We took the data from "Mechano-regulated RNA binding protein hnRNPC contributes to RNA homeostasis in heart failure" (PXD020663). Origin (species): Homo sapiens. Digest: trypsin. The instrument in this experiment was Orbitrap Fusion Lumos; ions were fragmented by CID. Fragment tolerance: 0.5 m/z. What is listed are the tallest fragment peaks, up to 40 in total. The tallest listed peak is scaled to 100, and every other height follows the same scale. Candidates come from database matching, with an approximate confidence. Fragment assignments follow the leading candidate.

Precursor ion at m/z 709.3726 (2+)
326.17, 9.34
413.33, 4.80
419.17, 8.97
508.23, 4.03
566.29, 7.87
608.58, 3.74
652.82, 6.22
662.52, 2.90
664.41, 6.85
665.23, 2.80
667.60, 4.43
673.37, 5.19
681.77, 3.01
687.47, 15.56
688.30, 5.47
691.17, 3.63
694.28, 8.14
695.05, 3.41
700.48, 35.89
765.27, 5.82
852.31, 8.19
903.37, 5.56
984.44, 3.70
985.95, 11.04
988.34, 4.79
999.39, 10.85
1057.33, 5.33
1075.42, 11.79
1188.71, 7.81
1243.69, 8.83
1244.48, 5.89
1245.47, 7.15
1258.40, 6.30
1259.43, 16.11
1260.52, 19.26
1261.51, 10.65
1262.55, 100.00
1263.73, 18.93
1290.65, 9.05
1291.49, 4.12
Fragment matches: 326.17 -> y3-NH3, 419.17 -> b1, 566.29 -> b2, 700.48 -> precursor-H2O++, 765.27 -> y7, 852.31 -> y8, 988.34 -> b6, 999.39 -> y9, 1057.33 -> b7-H2O, 1075.42 -> b7, 1243.69 -> b9
Peptide: (+304.21)-NFSTFSSPAR
Posterior probability: 99%
Molecular formula: C57[13C]7H97N15[15N]2O19; Theoretical neutral mass: 1416.7322 Da; Error: -1.1 ppm; Matched intensity: 28%; Bonds covered: 6 of 9; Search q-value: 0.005; Protein match: Isoform 6 of PDZ and LIM domain protein 5 (PDLIM5, Q96HC4-6); Protein positions: 261-270; Species: Homo sapiens; Order taken from the database: T4-S6, P8-A9